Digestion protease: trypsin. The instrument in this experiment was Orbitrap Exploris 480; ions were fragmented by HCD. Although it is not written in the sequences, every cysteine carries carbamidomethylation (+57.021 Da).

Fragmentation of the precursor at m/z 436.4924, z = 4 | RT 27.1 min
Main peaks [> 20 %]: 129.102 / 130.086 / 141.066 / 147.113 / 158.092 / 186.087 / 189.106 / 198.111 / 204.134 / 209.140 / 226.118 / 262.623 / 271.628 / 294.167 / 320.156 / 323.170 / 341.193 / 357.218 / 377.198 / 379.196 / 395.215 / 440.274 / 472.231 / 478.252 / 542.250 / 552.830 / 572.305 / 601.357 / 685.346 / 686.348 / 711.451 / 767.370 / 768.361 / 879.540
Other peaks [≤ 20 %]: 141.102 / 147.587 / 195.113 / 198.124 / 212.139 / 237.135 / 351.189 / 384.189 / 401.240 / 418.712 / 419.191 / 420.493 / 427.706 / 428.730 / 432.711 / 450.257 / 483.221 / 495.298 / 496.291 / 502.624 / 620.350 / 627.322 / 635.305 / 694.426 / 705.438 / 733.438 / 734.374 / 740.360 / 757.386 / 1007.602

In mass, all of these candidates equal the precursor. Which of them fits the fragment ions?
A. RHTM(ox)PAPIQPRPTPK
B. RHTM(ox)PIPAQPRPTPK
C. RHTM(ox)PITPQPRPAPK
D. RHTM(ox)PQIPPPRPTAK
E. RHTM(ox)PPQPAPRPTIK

E, i.e. RHTM(ox)PPQPAPRPTIK. Ion matches (b and y): 12 for A, 13 for B, 13 for C, 14 for D and 17 for E.

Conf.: 99%
Marked peaks: 879.540: y8+, 129.102: y1-H2O+, 601.357: y11++, 542.250: b4+, 711.451: y6+, 130.086: y1-NH3+, 226.118: internal PQ, 147.113: y1+, 271.628: b4++, 198.111: b3++, 189.106: b3-H2O++, 262.623: b4-H2O++, 294.167: b2+, 440.274: y8++, 395.215: b3+, 552.830: y10++, 472.231: b8-H2O++, 320.156: b5++, 478.252: b4-CH4SO+, 323.170: internal PPQ, 420.493: precursor-CH4SO++++, 401.240: y11+++, 198.124: internal PQ-CO, 432.711: b7++, 495.298: y9-H2O++, 147.587: b2++, 450.257: y12+++, 195.113: internal PP, 620.350: internal PAPRPT, 1007.602: y9+, 694.426: y6-NH3+